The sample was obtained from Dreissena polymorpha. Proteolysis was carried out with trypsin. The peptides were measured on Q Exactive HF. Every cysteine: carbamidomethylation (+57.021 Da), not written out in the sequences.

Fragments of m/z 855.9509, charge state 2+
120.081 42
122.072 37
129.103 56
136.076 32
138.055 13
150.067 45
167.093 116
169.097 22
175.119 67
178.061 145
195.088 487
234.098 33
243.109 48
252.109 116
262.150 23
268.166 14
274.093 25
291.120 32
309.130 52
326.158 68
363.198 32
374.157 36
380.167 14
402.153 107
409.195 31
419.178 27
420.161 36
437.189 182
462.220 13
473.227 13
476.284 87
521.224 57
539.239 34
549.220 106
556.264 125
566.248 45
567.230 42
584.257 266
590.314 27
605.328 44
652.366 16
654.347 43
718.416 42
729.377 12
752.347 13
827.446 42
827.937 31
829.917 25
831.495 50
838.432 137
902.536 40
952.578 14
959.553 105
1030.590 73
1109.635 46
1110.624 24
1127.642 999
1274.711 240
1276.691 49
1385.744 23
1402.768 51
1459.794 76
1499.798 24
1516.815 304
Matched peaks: 120.081 imm(F)
Interpretation: LLFTSKMELEIESK[Carbamyl] - 30%; alternatively FPVKFIQMEQSLDK selected as M+1 - 15%; alternatively anything else - 55%